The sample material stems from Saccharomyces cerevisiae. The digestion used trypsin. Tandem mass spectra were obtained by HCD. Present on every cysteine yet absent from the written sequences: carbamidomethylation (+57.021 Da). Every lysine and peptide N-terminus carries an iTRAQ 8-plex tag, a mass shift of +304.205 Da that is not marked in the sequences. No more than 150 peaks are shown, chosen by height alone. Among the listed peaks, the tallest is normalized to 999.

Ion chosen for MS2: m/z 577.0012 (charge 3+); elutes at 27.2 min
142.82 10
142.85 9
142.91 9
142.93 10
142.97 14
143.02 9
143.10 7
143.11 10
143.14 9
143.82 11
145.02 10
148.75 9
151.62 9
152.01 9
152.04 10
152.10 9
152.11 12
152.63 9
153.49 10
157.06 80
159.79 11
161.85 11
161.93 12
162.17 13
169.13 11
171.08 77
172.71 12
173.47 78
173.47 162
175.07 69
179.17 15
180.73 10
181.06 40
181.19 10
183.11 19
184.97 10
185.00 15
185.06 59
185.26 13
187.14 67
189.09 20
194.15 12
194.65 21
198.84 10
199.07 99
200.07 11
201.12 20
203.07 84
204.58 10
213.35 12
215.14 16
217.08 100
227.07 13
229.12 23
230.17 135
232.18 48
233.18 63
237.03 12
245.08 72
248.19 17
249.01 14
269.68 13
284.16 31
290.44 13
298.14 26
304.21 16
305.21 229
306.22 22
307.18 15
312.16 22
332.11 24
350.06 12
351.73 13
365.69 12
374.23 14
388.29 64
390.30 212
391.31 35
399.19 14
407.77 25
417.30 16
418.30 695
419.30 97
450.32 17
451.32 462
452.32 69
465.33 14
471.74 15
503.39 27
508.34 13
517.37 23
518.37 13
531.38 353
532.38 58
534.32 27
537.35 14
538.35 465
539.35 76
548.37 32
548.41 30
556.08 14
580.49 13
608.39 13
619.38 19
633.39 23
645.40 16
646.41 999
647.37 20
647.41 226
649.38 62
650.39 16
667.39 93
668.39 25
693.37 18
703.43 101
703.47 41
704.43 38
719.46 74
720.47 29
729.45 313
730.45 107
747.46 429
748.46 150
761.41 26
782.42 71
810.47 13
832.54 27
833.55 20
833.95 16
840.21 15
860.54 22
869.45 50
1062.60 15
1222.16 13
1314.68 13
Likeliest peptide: LLDTLSDESK
P(correct): 0.99
Modified residues: only the fixed ones
Error: +3.0 ppm
Share of listed intensity explained: 76%
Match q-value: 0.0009
From protein: eIF-2-alpha kinase activator GCN1 (GCN1, P33892)
Protein positions: 1650-1659
Protein's organism: Saccharomyces cerevisiae
Observed mass: 1727.982 Da
Order taken from the database: none
Annotated peaks:
y1	451.32
y2	538.35
y2^2	269.68
y3	667.39
y4	782.42
y5	869.45
b1	418.30
b2	531.38
b3	646.41
b4	747.46
b5	860.54
b7	1062.60
y3-18	649.38
b4-18	729.45
a1	390.30
a2	503.39
a4	719.46
a5	832.54
internal SD-28	175.07
internal LS-18	183.11
internal SD-18	185.06
internal TL-28	187.14
internal DT-28	189.09
internal DT-18	199.07
internal LS	201.12
internal SD	203.07
internal TL	215.14
internal DT	217.08
internal DE-18	227.07
internal LD	229.12
internal DE	245.08
internal SDE	332.11
tag ion	305.21
internal DT-18 isotope	200.07
tag ion isotope	306.22
a1 isotope	391.31
b1 isotope	419.30
y1 isotope	452.32
b2 isotope	532.38
y2 isotope	539.35
b3 isotope	647.41
y3-18 isotope	650.39
y3 isotope	668.39
a4 isotope	720.47
b4-18 isotope	730.45
b4 isotope	748.46
a5 isotope	833.55